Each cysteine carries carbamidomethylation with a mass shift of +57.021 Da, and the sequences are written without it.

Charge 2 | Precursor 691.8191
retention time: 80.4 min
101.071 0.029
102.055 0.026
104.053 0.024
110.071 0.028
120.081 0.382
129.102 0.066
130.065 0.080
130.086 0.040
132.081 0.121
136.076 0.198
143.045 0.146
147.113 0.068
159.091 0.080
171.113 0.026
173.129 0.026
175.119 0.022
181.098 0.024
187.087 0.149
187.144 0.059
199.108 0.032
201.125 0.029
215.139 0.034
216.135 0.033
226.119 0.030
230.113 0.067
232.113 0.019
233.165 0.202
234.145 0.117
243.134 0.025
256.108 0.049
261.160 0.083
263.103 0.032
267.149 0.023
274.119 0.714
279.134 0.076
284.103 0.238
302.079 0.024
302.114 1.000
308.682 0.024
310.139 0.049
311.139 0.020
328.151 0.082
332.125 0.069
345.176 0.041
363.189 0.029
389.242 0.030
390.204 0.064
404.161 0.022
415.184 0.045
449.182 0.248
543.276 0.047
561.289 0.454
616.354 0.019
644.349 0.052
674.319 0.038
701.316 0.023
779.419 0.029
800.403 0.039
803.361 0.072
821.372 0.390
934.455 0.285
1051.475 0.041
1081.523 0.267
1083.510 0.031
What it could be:
1. DWFIEMPTESK (prob. 99%)
Modified residues: none
Formula: C63H91N13O20S
Calculated monoisotopic mass: 1381.6224 Da
Cleavages seen: 7 of 10
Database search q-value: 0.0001
Taxon: Mus musculus
Precursor neutral mass: 1381.624 Da
Residues whose order the peaks leave open: D1-W2, E5-M6, P7-T8
Peaks accounted for: {"imm E": 102.055, "imm M": 104.053, "imm F": 120.081, "y1-H2O": 129.102, "y1-NH3": 130.086, "y1": 147.113, "imm W": 159.091, "int PT-CO": 171.113, "int PT-H2O": 181.098, "int PT": 199.108, "int IE-CO": 215.139, "y2-H2O": 216.135, "int FI-CO": 233.165, "y2": 234.145, "int IE": 243.134, "int FI": 261.160, "a2": 274.119, "b2-H2O": 284.103, "b2": 302.114, "int PTE-H2O": 310.139, "int PTE": 328.151, "y3-H2O": 345.176, "y3": 363.189, "int FIE": 390.204, "int PTES": 415.184, "b3": 449.182, "y5-H2O": 543.276, "y5": 561.289, "y6-H2O": 674.319, "y7-H2O": 803.361, "y7": 821.372, "y8": 934.455, "y9": 1081.523}

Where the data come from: Sample: Mus musculus. Conditions of this sample: material: brain tryptic digest; dose: 100 ng peptide injected. The protease used was trypsin. Instrument and fragmentation method: Q Exactive, HCD.